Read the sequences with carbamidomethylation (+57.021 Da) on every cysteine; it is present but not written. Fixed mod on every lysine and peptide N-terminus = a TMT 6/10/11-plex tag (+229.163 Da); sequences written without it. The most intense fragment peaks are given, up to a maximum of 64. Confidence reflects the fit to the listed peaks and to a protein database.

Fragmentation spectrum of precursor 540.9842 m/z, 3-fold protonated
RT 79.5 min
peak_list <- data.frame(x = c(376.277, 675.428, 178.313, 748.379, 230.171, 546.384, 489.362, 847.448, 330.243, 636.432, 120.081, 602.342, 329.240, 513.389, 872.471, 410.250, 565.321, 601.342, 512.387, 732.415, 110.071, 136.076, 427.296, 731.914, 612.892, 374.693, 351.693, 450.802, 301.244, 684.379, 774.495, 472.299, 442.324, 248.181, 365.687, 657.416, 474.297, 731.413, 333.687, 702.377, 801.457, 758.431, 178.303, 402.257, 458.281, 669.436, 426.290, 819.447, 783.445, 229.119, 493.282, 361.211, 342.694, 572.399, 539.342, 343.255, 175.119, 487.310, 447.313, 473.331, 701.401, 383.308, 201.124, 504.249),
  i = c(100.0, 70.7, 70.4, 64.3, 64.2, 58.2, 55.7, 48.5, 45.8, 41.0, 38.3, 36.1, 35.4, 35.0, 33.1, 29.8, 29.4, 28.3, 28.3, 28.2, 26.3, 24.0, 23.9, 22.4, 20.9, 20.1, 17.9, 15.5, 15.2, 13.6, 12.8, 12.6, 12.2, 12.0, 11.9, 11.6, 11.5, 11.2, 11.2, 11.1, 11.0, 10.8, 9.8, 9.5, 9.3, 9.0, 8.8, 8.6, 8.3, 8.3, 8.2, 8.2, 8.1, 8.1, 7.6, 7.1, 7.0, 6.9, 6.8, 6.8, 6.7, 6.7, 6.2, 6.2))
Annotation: 230.171 = cleaved tag, 343.255 = b1, 376.277 = y1, 472.299 = b2, 489.362 = y2, 546.384 = y3, 601.342 = b3, 657.416 = y4-H2O, 675.428 = y4, 684.379 = b4-CH4SO, 748.379 = b4, 774.495 = y5, 783.445 = b5-CH4SO, 819.447 = a5, 847.448 = b5
Ranking: {"LEEM(+15.99)VVEGLK": "99%"}
Mods: oxidation on M4
Calculated monoisotopic mass: 1619.9210 Da
Precursor error: +6.0 ppm
Explained intensity: 39%
Cleavages seen: 9 of 9
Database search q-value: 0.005

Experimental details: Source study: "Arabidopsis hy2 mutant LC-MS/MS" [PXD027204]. The sample comes from Arabidopsis thaliana. Conditions of this sample: strain: Col-4; material: seedlings; genotype: wild type; medium: half-strength Murashige and Skoog, 1% sucrose, agar; fraction: 5. Proteins were cut into peptides with trypsin. Instrument used: Orbitrap Fusion Lumos. Fragmentation used: HCD.